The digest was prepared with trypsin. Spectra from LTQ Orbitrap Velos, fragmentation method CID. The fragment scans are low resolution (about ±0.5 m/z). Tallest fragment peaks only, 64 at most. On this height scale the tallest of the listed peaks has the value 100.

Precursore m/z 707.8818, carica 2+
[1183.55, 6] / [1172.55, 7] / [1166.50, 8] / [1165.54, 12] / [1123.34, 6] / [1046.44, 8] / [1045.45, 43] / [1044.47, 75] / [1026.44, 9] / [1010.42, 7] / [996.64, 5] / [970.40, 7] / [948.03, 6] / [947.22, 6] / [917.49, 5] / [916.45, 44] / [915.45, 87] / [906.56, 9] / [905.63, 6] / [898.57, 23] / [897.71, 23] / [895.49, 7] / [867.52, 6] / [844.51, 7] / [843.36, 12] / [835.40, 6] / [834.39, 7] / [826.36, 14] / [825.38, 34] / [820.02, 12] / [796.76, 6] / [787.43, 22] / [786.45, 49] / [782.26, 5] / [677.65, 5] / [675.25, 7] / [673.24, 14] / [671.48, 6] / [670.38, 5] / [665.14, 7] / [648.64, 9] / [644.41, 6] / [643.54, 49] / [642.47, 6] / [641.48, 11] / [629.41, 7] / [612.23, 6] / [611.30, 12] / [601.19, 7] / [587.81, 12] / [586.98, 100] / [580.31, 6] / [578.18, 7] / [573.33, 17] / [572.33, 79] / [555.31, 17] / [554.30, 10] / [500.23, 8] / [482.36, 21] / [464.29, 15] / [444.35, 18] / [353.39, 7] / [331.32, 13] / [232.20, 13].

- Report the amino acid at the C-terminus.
  Residue: arginine (R).

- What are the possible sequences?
  ELKEEVDQLVGR 0.99

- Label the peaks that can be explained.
  y2+: 232.20
y3+: 331.32
y4+: 444.35
y5+: 572.33
y7+: 786.45
y8+: 915.45
y9+: 1044.47
y10+: 1172.55
y10++: 586.98
y11++: 643.54
b4+: 500.23
b5+: 629.41
b7+: 843.36
b10+: 1183.55
y5-H2O+: 554.30
y5-NH3+: 555.31
y6-NH3+: 670.38
y9-H2O+: 1026.44
b4-H2O+: 482.36
b5-H2O+: 611.30
b7-H2O+: 825.38
b10-H2O+: 1165.54
y5+ isotope: 573.33
y7+ isotope: 787.43
b7+ isotope: 844.51
y8+ isotope: 916.45
y9+ isotope: 1045.45
b10-H2O+ isotope: 1166.50

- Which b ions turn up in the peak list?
  b4, b5, b7 and b10.

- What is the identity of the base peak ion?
  m/z 586.98 = y10++; the last 10 residues (KEEVDQLVGR), charge 2+.

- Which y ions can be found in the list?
  y2, y3, y4, y5, y7, y8, y9, y10 and y11.